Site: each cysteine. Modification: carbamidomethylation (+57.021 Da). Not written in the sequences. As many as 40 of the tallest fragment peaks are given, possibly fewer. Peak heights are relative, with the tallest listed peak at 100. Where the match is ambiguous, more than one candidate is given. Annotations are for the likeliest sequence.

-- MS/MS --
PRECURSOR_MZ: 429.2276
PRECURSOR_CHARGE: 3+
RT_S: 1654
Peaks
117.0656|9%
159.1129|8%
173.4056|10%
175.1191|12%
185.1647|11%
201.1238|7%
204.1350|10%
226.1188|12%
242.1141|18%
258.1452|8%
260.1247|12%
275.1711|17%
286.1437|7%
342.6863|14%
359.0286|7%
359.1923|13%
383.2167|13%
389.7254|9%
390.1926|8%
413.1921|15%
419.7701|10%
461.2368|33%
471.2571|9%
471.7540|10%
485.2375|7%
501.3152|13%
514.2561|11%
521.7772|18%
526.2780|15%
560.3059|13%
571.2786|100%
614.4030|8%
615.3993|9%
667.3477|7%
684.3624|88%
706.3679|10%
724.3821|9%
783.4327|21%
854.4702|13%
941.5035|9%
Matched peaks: y1 +R 175.12; y3 +AH 383.22; y4 +M 514.26; y5 +G 571.28; y5(2+) 286.14; y6 +L 684.36; y6(2+) 342.69; y7 +V 783.43; y8 +A 854.47; y9 +S 941.50; y9(2+) 471.26; y10(2+) +T 521.78; b3-H2O 226.12; b6-H2O 485.24; a2 117.07; int(VT) 201.12; int(TSA-H2O) 242.11; int(SAV) 258.15; int(TSA) 260.12; int(VTSA) 359.19
Candidates, best first: {"GSVTSAVLGMAHR": "very strong, 99%"}
Modifications: none
Elemental formula: C53H92N18O17S
Monoisotopic mass: 1284.6609 Da
Error: +0.1 ppm
Explained intensity: 63%
Cleavages seen: 9 of 12
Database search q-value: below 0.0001
Measured neutral mass: 1284.661 Da

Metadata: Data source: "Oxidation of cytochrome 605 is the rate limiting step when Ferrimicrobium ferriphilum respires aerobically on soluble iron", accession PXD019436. The sample was sourced from Ferrimicrobium acidiphilum DSM 19497. Sample conditions: strain: DSM 19497; material: cells. The enzyme used for digestion was trypsin. Instrument and fragmentation method: Orbitrap Fusion, HCD.